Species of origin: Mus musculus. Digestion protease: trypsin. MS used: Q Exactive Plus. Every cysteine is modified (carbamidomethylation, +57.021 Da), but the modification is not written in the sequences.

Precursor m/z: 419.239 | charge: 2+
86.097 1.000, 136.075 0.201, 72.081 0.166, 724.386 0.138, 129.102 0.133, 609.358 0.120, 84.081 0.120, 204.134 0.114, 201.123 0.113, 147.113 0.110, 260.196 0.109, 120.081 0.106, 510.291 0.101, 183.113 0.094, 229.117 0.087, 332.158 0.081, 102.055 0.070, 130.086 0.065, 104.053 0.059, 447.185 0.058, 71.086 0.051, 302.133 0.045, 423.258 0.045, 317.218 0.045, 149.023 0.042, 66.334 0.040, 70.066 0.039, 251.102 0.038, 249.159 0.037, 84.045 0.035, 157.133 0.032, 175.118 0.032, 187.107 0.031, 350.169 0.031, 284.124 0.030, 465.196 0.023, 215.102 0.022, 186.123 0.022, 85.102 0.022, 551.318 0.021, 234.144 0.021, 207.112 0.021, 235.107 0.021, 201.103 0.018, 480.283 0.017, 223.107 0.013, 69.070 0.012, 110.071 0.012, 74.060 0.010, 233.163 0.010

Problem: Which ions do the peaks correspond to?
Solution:
* 147.113 = y1
* 260.196 = y2
* 423.258 = y3
* 510.291 = y4
* 609.358 = y5
* 724.386 = y6
* 229.117 = b2
* 129.102 = y1-H2O
* 130.086 = y1-NH3
* 201.123 = a2
* 187.107 = internal VS
* 215.102 = internal DV
* 223.107 = internal SY-CO
* 251.102 = internal SY
* 284.124 = internal DVS-H2O
* 302.133 = internal DVS
* 332.158 = internal VSY-H2O
* 350.169 = internal VSY
* 465.196 = internal DVSY
* 72.081 = imm V
* 84.081 = imm K-NH3
* 86.097 = imm L/I
* 136.075 = imm Y

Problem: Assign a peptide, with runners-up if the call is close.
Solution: {"LDVSYIK": "99%"}

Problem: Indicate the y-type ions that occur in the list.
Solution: y1, y2, y3, y4, y5 and y6.

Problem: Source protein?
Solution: Tyrosine-protein phosphatase non-receptor type 13 (Ptpn13, Q64512), residues 731 to 737.